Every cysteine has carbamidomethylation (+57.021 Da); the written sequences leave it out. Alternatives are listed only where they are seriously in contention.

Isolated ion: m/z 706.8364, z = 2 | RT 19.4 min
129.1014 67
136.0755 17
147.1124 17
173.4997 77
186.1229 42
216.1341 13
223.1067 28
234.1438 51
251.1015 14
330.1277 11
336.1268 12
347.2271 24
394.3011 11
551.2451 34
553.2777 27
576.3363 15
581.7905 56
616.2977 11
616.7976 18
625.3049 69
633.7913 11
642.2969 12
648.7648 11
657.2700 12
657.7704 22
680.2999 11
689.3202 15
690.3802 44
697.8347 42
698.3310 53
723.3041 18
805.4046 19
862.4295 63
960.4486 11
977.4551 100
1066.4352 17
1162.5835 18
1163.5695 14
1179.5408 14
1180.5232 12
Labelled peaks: y1-H2O at 129.1014, imm. Y at 136.0755, y1 at 147.1124, internal-GK at 186.1229, y2-H2O at 216.1341, a2 at 223.1067, y2 at 234.1438, b2 at 251.1015, y3 at 347.2271, b5 at 551.2451, y10(2+) at 553.2777, y5 at 576.3363, y11(2+) at 581.7905, y12-H2O(2+) at 616.2977, y12-NH3(2+) at 616.7976, y12(2+) at 625.3049, b12(2+) at 633.7913, y6 at 690.3802, precursor-H2O(2+) at 697.8347, precursor-NH3(2+) at 698.3310, b7 at 723.3041, y7 at 805.4046, y8 at 862.4295, y9 at 977.4551, b10 at 1066.4352, y11 at 1162.5835, b11 at 1179.5408
Peptide: YSGKDGN(deam)NTQLSK (confidence 0.95)
Elemental formula: C58H93N17O24; Calculated mass: 1411.6579 Da; Precursor mass error: +0.2 ppm; Bond coverage: 11 of 12; Protein match: Protein S100-A11 (S100a11, P50543); Measured neutral mass: 1411.658 Da

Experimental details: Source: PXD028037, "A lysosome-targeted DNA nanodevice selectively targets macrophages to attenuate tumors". Sample organism: Mus musculus. Proteins were digested with trypsin. Recorded with HCD fragmentation (instrument: Orbitrap Fusion Lumos).